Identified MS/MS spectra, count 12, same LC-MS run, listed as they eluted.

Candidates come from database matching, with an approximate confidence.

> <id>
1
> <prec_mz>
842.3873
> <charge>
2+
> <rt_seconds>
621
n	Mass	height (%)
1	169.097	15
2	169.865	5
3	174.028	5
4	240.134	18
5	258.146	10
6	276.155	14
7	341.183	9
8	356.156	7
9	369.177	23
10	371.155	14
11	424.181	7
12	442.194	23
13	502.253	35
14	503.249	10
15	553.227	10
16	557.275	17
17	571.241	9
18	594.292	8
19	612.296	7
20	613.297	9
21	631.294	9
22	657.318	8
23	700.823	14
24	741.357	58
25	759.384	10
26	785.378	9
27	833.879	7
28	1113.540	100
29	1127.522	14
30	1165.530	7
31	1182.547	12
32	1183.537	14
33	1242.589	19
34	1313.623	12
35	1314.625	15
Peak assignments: {"276.155": "y2 +EK", "502.253": "y4 +PE", "631.294": "y5 +E", "759.384": "y6 +K", "1113.540": "y9 +PQE", "557.275": "y9^2+", "1242.589": "y10 +E", "1313.623": "y11 +A", "657.318": "y11^2+", "741.357": "y13^2+ +PA", "371.155": "b4", "442.194": "b5 +A", "571.241": "b6 +E", "1182.547": "b11", "258.146": "y2-H2O", "424.181": "b5-H2O", "553.227": "b6-H2O", "833.879": "precursor-NH3^2+", "169.097": "int PA", "240.134": "int PAA", "369.177": "int PAAE", "594.292": "int PAAEPQ", "612.296": "int PQEKE", "1314.625": "y11 isotope"}
Best candidate: DSPAAEPQEKEPEEK (99%)
Modified residues: none; Mass error: -2.1 ppm; Explained intensity: 82%; Cleavages seen: 8 of 14; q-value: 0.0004; Residues whose order the peaks leave open: D1-S2, P3-A4, P7-E9, P12-E13, E14-K15

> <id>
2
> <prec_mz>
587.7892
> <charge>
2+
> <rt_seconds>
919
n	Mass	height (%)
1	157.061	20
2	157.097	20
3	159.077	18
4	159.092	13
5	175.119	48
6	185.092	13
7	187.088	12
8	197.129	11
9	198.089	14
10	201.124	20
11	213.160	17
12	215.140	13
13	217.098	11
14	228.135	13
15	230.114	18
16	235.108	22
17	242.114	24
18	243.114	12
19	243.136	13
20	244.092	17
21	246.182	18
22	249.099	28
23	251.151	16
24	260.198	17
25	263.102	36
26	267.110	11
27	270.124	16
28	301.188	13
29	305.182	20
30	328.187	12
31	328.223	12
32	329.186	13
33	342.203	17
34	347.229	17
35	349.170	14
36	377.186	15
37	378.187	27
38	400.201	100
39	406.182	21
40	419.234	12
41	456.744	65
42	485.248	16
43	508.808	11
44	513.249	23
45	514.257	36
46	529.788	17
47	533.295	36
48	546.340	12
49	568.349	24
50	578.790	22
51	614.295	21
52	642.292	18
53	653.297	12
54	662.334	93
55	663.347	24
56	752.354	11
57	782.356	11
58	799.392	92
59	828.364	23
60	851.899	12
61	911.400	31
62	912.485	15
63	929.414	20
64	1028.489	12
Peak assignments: {"246.182": "y2 +VK", "347.229": "y3 +T", "533.295": "y5 +GE", "662.334": "y6 +E", "799.392": "y7 +H", "400.201": "y7^2+", "912.485": "y8 +I", "456.744": "y8^2+", "514.257": "y9^2+ +D", "263.102": "b2 +FD", "513.249": "b4 +IH", "642.292": "b5 +E", "828.364": "b7 +GE", "929.414": "b8 +T", "782.356": "y7-NH3", "911.400": "b8-H2O", "235.108": "a2", "614.295": "a5", "578.790": "precursor-H2O^2+", "201.124": "int TV", "249.099": "int HE-H2O", "251.151": "int IH", "267.110": "int HE"}
Best candidate: FDIHEGETVK (99%)
Modified residues: none; Mass error: -2.3 ppm; Explained intensity: 54%; Cleavages seen: 7 of 9; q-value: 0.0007; Residues whose order the peaks leave open: G6-E7, V9-K10

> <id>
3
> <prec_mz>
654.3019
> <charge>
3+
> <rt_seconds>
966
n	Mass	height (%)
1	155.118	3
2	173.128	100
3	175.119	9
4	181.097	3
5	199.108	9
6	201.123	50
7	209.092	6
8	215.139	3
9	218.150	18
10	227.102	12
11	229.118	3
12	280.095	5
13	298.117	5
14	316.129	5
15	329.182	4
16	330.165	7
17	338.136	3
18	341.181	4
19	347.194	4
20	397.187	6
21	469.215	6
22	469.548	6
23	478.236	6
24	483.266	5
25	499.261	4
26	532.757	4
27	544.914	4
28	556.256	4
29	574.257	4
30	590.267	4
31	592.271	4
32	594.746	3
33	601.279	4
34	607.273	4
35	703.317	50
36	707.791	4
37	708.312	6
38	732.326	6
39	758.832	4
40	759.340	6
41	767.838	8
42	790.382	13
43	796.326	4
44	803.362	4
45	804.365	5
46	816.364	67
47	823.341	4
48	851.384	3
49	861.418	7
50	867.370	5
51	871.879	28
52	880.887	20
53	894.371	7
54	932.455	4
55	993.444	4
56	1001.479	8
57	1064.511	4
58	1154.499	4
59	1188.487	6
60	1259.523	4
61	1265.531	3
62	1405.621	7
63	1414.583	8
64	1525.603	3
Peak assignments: {"218.150": "y2 +AK", "347.194": "y3 +E", "478.236": "y4 +M", "607.273": "y5 +E", "708.312": "y6 +T", "1064.511": "y9 +RAE", "532.757": "y9^2+", "590.267": "y10^2+ +D", "1405.621": "y12 +PE", "703.317": "y12^2+", "767.838": "y13^2+ +E", "816.364": "y14^2+ +P", "880.887": "y15^2+ +E", "201.123": "b2 +TV", "330.165": "b3 +E", "556.256": "b5 +PE", "329.182": "y3-H2O", "758.832": "y13-H2O^2+", "871.879": "y15-H2O^2+", "173.128": "a2", "199.108": "int EP-CO", "209.092": "int EP-H2O", "227.102": "int EP", "229.118": "int VE", "759.340": "y13-H2O^2+ isotope"}
Best candidate: TVEPEPEDRAETEMEAK (90%)
Modified residues: none; Mass error: +5.5 ppm; Explained intensity: 69%; Cleavages seen: 11 of 16; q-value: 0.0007; Residues whose order the peaks leave open: T1-V2, P6-E7, R9-E11, A16-K17

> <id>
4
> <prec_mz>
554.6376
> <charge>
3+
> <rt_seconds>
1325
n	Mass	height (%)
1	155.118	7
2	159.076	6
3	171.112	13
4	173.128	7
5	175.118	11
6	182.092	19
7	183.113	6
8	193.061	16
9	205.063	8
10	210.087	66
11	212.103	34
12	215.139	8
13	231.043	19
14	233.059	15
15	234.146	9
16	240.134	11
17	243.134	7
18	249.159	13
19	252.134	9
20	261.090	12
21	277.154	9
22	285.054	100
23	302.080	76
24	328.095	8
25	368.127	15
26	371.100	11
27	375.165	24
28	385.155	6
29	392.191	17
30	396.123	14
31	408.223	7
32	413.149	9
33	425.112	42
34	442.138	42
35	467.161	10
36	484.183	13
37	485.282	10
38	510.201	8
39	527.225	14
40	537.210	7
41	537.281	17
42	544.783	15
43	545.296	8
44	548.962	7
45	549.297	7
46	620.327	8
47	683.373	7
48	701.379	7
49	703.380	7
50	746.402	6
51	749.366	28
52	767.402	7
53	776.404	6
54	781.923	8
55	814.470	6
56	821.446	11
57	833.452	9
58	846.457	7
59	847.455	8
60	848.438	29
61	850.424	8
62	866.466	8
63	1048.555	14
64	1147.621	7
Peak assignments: {"234.146": "y2 +SK", "620.327": "y5 +KEE", "749.366": "y6 +E", "848.438": "y7 +V", "1048.555": "y9 +SL", "1147.621": "y10 +V", "767.402": "y14^2+", "701.379": "b7", "814.470": "b8 +L", "240.134": "b2-H2O", "683.373": "b7-H2O", "548.962": "precursor-NH3^3+", "549.297": "precursor-NH3^3+ isotope"}
Best candidate: KEGSIVSLVEKEESK (90%)
Modified residues: none; Mass error: +1.6 ppm; Explained intensity: 15%; Cleavages seen: 8 of 14; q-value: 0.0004; Residues whose order the peaks leave open: E2-I5, K11-E13, S14-K15

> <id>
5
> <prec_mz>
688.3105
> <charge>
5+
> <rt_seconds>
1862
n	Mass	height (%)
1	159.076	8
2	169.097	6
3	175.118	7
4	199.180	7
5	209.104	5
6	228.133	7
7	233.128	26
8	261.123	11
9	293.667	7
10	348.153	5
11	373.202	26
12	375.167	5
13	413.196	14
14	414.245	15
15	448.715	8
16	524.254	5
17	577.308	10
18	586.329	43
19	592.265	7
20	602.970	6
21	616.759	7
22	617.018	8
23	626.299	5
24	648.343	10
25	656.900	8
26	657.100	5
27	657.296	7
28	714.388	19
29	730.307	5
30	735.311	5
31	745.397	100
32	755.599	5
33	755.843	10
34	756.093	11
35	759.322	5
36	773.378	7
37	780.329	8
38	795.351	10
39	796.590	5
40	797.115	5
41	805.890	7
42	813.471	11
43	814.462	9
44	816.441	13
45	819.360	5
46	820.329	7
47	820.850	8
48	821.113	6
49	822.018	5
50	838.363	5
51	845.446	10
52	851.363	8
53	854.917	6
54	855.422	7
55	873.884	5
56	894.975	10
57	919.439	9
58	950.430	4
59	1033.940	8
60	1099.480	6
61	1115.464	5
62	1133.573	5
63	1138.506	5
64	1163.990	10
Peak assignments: {"175.118": "y1 +R", "414.245": "y4 +PAA", "577.308": "y5 +Y", "648.343": "y6 +A", "745.397": "y7 +P", "373.202": "y7^2+", "816.441": "y8 +A", "795.351": "y21^3+", "159.076": "b2 +SA", "228.133": "a3", "348.153": "int PYS", "375.167": "int STW"}
Best candidate: SAPYSSGPVHAPDSTWDHNMFAEHAPAYPAAR (90%)
Modified residues: none; Mass error: -4.6 ppm; Explained intensity: 33%; Cleavages seen: 8 of 31; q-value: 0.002; Residues whose order the peaks leave open: S1-A2, P3-A11, P12-H24, P29-A31

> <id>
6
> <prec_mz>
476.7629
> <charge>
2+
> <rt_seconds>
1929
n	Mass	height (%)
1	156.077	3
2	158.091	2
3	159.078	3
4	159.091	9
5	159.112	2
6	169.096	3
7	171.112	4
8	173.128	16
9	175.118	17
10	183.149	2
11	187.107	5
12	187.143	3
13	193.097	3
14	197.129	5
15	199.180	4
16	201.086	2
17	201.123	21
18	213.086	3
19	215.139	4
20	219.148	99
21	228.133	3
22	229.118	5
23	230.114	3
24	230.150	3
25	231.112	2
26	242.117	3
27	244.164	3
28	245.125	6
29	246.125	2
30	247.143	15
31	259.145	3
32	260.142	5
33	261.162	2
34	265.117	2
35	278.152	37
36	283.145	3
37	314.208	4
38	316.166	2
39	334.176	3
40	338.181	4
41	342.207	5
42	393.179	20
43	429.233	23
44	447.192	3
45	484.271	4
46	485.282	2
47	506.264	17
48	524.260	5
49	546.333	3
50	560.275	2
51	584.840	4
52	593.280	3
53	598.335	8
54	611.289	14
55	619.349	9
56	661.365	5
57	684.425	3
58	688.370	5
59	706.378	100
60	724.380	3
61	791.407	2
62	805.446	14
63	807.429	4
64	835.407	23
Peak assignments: {"278.152": "y2 +MK", "393.179": "y3 +D", "506.264": "y4 +L", "619.349": "y5 +L", "706.378": "y6 +S", "805.446": "y7 +V", "247.143": "b2 +FV", "334.176": "b3 +S", "260.142": "y2-H2O", "245.125": "y4-NH3^2+", "688.370": "y6-H2O", "316.166": "b3-H2O", "219.148": "a2", "159.112": "int VS-CO", "169.096": "int VS-H2O", "173.128": "int SL-CO", "187.107": "int VS", "201.123": "int SL", "229.118": "int LD", "314.208": "int SLL", "429.233": "int SLLD"}
Best candidate: FVSLLDMK (99%)
Modified residues: none; Mass error: +1.4 ppm; Explained intensity: 68%; Cleavages seen: 6 of 7; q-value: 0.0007; Residues whose order the peaks leave open: M7-K8

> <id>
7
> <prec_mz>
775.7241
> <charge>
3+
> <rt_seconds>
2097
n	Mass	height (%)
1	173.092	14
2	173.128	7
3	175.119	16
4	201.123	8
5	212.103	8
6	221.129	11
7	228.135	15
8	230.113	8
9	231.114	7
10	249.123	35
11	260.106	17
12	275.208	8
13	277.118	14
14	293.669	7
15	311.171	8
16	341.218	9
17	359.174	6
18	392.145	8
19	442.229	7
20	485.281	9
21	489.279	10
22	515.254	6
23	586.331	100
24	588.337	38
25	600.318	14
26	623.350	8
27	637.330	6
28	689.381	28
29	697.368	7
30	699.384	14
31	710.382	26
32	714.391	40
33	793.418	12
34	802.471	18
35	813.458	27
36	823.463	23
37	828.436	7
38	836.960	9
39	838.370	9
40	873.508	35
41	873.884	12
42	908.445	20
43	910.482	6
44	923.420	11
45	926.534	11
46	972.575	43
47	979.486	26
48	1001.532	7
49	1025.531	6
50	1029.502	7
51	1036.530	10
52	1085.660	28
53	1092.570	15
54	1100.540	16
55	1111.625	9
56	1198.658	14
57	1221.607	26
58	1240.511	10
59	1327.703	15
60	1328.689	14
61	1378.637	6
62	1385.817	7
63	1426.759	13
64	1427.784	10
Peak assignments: {"275.208": "y2 +KK", "588.337": "y5 +PTD", "689.381": "y6 +T", "802.471": "y7 +I", "873.508": "y8 +A", "972.575": "y9 +V", "1085.660": "y10 +I", "1385.817": "y13 +SNV", "836.960": "y16^2+ +DAT", "910.482": "y17^2+ +F", "277.118": "b2 +FE", "392.145": "b3 +D", "1240.511": "b11", "828.436": "y16-NH3^2+", "249.123": "a2", "442.229": "int PTDK"}
Best candidate: FEDNFDATSNVIVAITPTDKK (99%)
Modified residues: none; Mass error: -1.3 ppm; Explained intensity: 30%; Cleavages seen: 12 of 20; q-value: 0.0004; Residues whose order the peaks leave open: F1-E2, D6-T8, S9-V11, P17-D19

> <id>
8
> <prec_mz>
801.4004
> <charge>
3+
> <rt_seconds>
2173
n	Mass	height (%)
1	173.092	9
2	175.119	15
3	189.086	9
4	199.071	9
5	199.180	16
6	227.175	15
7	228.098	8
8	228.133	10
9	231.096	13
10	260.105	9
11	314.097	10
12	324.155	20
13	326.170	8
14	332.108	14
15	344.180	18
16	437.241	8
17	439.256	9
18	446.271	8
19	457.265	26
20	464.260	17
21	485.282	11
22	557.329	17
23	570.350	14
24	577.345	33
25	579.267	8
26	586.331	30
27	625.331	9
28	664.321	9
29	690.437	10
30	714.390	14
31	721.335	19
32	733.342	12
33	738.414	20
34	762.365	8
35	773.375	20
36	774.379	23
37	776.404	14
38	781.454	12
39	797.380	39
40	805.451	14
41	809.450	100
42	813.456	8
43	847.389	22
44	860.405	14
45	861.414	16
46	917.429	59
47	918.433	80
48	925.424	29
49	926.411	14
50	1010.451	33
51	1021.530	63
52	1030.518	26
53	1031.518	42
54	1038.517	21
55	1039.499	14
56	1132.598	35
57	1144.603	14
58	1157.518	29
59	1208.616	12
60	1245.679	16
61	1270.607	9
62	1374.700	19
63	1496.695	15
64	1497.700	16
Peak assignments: {"733.342": "y6", "847.389": "y7 +N", "1010.451": "y8 +Y", "1157.518": "y9 +F", "579.267": "y9^2+", "1270.607": "y10 +I", "1496.695": "y12 +PE", "797.380": "y13^2+ +P", "625.331": "b5", "738.414": "b6 +L", "809.450": "b7 +A", "1132.598": "b10 +PPE", "1245.679": "b11 +I", "485.282": "y4-H2O", "781.454": "a7", "324.155": "int PPE", "437.241": "int PPEI", "1497.700": "y12 isotope"}
Best candidate: [Acetyl]-SRPELLAPPEIFYNDDEARK (90%)
Modified residues: acetylation on the N-terminus; Mass error: -5.0 ppm; Explained intensity: 32%; Cleavages seen: 9 of 19; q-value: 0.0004; Residues whose order the peaks leave open: S1-L5, P9-E10, D15-K20

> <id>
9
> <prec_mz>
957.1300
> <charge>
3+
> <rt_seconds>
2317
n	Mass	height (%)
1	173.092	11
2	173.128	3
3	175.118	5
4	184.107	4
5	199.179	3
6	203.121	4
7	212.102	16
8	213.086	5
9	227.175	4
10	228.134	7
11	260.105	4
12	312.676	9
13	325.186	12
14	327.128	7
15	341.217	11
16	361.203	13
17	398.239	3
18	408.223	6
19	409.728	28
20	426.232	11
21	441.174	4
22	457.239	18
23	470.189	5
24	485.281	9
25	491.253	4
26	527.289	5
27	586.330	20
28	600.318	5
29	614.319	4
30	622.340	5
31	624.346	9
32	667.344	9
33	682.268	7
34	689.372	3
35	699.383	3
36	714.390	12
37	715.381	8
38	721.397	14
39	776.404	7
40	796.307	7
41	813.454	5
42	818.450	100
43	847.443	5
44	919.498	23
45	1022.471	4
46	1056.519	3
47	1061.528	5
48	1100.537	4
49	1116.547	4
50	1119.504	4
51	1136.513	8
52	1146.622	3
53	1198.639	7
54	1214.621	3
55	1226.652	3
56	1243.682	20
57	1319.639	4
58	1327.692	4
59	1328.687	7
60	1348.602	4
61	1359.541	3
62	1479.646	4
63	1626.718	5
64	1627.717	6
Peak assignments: {"175.118": "y1 +R", "527.289": "y5", "624.346": "y6 +P", "312.676": "y6^2+", "721.397": "y7 +P", "361.203": "y7^2+", "818.450": "y8 +P", "409.728": "y8^2+", "919.498": "y9 +T", "1146.622": "y11 +NL", "1243.682": "y12 +P", "622.340": "y12^2+", "227.175": "b2 +II", "341.217": "b3 +N", "667.344": "b6 +PND", "1022.471": "b9 +PEE", "1136.513": "b10 +N", "1348.602": "b12 +PD", "1479.646": "b13 +M", "1626.718": "b14 +F", "1226.652": "y12-NH3", "1119.504": "b10-NH3", "199.179": "a2", "184.107": "int NP-CO", "212.102": "int NP", "213.086": "int DP", "228.134": "int IN", "325.186": "int INP", "327.128": "int PND", "426.232": "int PNLT", "441.174": "int NPND", "470.189": "int PEEN", "682.268": "int PNDPEE", "1627.717": "b14 isotope"}
Best candidate: IINPNDPEENPDMFPNLTPPPPAPSR (99%)
Modified residues: none; Mass error: -2.5 ppm; Explained intensity: 67%; Cleavages seen: 15 of 25; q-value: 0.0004; Residues whose order the peaks leave open: P4-D6, P7-E9, P11-D12, N16-L17, P22-S25

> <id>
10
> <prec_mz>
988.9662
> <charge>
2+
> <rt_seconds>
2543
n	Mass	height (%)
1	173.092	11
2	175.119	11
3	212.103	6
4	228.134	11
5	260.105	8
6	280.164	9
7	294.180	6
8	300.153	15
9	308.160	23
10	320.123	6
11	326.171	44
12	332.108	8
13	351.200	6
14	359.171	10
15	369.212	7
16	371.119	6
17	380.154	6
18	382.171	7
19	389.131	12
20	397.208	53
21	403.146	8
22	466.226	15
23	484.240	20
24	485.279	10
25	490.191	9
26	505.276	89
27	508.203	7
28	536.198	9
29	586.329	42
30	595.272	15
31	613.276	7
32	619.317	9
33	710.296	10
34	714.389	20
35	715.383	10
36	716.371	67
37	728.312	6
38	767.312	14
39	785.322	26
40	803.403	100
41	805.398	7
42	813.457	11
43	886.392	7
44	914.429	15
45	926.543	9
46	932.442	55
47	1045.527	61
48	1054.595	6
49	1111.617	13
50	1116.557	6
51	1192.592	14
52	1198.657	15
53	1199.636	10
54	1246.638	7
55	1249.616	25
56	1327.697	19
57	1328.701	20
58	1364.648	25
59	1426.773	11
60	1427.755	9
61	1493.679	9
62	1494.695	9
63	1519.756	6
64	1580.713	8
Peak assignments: {"294.180": "y2 +FK", "351.200": "y3 +G", "505.276": "y5 +PG", "619.317": "y6 +N", "716.371": "y7 +P", "803.403": "y8 +S", "932.442": "y9 +E", "1045.527": "y10 +L", "1192.592": "y11 +F", "1249.616": "y12 +G", "1364.648": "y13 +D", "1493.679": "y14 +E", "1580.713": "y15 +S", "326.171": "b3 +[Gln->pyro-Glu]-QTL", "397.208": "b4 +A", "484.240": "b5 +S", "613.276": "b6 +E", "728.312": "b7 +D", "785.322": "b8 +G", "914.429": "y9-H2O", "308.160": "b3-H2O", "466.226": "b5-H2O", "595.272": "b6-H2O", "710.296": "b7-H2O", "767.312": "b8-H2O", "369.212": "a4", "212.103": "int PN", "320.123": "int DGF", "332.108": "int SED", "359.171": "int PGGF", "389.131": "int SEDG", "403.146": "int ASED", "1494.695": "y14 isotope"}
Best candidate: [Gln->pyro-Glu]-QTLASEDGFLESPNPGGFK (99%)
Modified residues: cyclisation to pyroglutamate on the N-terminus; Mass error: +0.8 ppm; Explained intensity: 69%; Cleavages seen: 14 of 18; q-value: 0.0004; Residues whose order the peaks leave open: Q1-L3, P15-G16, F18-K19

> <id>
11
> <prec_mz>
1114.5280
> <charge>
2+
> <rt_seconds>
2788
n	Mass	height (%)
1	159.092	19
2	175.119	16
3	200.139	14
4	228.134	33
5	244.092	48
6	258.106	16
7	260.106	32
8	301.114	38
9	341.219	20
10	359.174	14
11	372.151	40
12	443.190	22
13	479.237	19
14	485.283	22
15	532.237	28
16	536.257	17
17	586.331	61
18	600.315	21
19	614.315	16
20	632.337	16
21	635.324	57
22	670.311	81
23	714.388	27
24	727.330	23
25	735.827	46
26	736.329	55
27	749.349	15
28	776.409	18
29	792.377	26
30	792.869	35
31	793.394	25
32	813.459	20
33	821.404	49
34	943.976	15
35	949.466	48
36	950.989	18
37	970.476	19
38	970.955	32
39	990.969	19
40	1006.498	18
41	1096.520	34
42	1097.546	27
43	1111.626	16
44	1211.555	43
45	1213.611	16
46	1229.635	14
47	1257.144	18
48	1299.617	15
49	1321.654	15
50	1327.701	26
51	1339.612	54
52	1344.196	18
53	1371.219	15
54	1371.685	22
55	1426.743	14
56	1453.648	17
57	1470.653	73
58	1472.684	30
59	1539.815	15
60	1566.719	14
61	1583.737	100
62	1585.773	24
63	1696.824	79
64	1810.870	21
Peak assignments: {"532.237": "y6", "479.237": "b5", "536.257": "b6 +G", "635.324": "b7 +V", "821.404": "b8 +W", "949.466": "b9 +Q", "1096.520": "b10 +F", "1211.555": "b11 +D", "1339.612": "b12 +Q", "670.311": "b12^2+", "1470.653": "b13 +M", "735.827": "b13^2+", "1583.737": "b14 +L", "792.377": "b14^2+", "1696.824": "b15 +L", "1810.870": "b16 +N", "1453.648": "b13-NH3", "1566.719": "b14-NH3", "200.139": "int LN-CO", "228.134": "int LN", "244.092": "int DQ", "258.106": "int EGA", "260.106": "int QM", "301.114": "int NEG", "341.219": "int LLN", "372.151": "int NEGA", "159.092": "immonium W", "736.329": "b13^2+ isotope"}
Best candidate: VGQGHGVWQFDQMLLNEGAAA (99%)
Modified residues: none; Mass error: -3.0 ppm; Explained intensity: 60%; Cleavages seen: 12 of 20; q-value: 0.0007; Residues whose order the peaks leave open: V1-H5, E17-A21

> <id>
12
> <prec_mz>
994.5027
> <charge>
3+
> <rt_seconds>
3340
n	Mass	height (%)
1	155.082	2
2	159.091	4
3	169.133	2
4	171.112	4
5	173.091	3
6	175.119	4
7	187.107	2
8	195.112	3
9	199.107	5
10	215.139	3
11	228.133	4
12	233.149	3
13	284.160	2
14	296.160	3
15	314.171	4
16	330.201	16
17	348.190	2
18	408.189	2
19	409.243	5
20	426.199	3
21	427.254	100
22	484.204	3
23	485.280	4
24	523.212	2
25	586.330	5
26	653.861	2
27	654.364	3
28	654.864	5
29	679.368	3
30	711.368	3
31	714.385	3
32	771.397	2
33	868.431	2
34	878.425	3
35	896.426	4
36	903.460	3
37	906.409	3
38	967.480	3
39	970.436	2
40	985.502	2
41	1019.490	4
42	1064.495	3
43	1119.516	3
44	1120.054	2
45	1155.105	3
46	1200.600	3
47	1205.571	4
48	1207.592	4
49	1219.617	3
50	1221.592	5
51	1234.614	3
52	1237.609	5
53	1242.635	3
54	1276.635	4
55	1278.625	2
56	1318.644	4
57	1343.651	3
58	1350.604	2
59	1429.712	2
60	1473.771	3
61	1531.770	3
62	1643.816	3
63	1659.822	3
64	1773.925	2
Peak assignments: {"233.149": "y2 +TL", "330.201": "y3 +P", "427.254": "y4 +P", "155.082": "b2 +GP", "426.199": "b5 +AEA", "896.426": "b9", "1237.609": "b12 +QNV", "1221.592": "b22^2+", "215.139": "y2-H2O", "409.243": "y4-H2O", "408.189": "b5-H2O", "523.212": "b6-H2O", "878.425": "b9-H2O", "1276.635": "b13-H2O", "1120.054": "b21-NH3^2+", "171.112": "int PT-CO", "195.112": "int PP", "199.107": "int PT", "228.133": "int VQ", "296.160": "int PPT", "484.204": "int PAEAD", "159.091": "immonium W"}
Best candidate: GPAEADELLQNVGYVQTHGYIWIPPTL (90%)
Modified residues: none; Mass error: -3.6 ppm; Explained intensity: 59%; Cleavages seen: 8 of 26; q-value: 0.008; Residues whose order the peaks leave open: G1-P2, A3-A5, D6-L9, Q10-V12, G13-W22, T26-L27

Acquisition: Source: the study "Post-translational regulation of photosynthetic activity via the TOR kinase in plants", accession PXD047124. Organism: Nicotiana benthamiana. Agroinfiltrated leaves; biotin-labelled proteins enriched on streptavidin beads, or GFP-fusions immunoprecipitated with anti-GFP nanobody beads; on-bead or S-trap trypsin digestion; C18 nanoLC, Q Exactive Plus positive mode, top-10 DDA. Recorded for this sample: material: leaf; treatment: AZD-8055 (TOR inhibitor); dose: 10 µM. Cleavage enzyme: trypsin. Fragmentation | HCD.